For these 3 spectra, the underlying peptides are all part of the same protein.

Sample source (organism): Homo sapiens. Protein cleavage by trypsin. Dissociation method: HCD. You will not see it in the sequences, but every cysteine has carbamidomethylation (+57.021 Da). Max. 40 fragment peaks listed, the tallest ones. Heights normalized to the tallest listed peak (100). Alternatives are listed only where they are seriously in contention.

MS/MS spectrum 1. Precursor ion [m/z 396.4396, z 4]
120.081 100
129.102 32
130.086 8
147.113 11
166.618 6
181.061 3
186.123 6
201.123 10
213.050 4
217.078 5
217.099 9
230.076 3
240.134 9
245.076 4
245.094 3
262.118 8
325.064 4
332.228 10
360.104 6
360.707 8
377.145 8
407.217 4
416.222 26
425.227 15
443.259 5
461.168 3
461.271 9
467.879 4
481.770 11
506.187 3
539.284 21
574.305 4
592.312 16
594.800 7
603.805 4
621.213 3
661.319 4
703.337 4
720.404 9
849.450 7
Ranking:
1) FNDEDIEKMEGKK | secure
Explained peaks:
y1	147.113
y3	332.228
y3++	166.618
y4	461.271
y5	592.312
y6	720.404
y6++	360.707
y7	849.450
y7++	425.227
y8++	481.770
y9++	539.284
y10++	603.805
y11++	661.319
b2	262.118
b3	377.145
b4	506.187
b5	621.213
y1-H2O	129.102
y1-NH3	130.086
y4-H2O	443.259
y5-H2O	574.305
y7-H2O++	416.222
y10-H2O++	594.800
b2-NH3	245.094
int GK	186.123
int ND	230.076
int DE	245.076
int DED	360.104
immonium F	120.081

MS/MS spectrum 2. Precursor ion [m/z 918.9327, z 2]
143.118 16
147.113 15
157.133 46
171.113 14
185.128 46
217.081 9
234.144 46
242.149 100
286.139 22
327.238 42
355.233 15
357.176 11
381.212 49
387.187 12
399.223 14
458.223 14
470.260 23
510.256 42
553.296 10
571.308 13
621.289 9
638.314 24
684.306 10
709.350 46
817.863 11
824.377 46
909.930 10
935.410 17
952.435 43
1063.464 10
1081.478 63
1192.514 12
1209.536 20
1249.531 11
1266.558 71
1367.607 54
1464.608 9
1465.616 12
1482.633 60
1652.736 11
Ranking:
1) ALGLDTGQQ[Deamidated]QDAQEFSK | secure
Explained peaks:
y1	147.113
y2	234.144
y3	381.212
y4	510.256
y5	638.314
y6	709.350
y7	824.377
y8	952.435
y9	1081.478
y10	1209.536
y11	1266.558
y12	1367.607
y12++	684.306
y13	1482.633
y15	1652.736
b2	185.128
b3	242.149
b4	355.233
b5	470.260
b6	571.308
y5-NH3	621.289
y8-NH3	935.410
y9-H2O	1063.464
y10-NH3	1192.514
y11-NH3	1249.531
y13-H2O	1464.608
y13-NH3	1465.616
y15-H2O++	817.863
b6-H2O	553.296
a2	157.133
a4	327.238
precursor-H2O++	909.930
int LG-CO	143.118
int LG	171.113
int DT	217.081
int GLD	286.139
int GLDT	387.187
int LGLD	399.223

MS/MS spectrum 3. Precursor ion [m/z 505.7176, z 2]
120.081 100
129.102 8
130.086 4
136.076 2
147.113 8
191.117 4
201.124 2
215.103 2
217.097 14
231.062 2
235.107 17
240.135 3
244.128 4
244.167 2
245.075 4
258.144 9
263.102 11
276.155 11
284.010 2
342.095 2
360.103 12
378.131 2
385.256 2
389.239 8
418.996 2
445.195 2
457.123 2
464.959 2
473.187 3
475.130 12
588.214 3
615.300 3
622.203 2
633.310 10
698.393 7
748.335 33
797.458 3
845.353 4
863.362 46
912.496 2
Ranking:
1) FN[Deamidated]DEDIEK | secure
Explained peaks:
y1	147.113
y2	276.155
y3	389.239
y5	633.310
y6	748.335
y7	863.362
b2	263.102
b3	378.131
b5	622.203
y1-H2O	129.102
y1-NH3	130.086
y2-H2O	258.144
y5-H2O	615.300
y7-H2O	845.353
a2	235.107
int N[Deamidated]D	231.062
int DE	245.075
int N[Deamidated]DE-H2O	342.095
int N[Deamidated]DE	360.103
int DEDI	473.187
int N[Deamidated]DED	475.130
immonium F	120.081

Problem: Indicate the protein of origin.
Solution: Ubiquitin carboxyl-terminal hydrolase 48 (USP48, Q86UV5).

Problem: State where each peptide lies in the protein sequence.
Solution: ALGLDTGQQQDAQEFSK (171-187), FNDEDIEK (369-376), FNDEDIEKMEGKK (369-381).

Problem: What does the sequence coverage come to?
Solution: covered=30; length=1035 residues; coverage=3%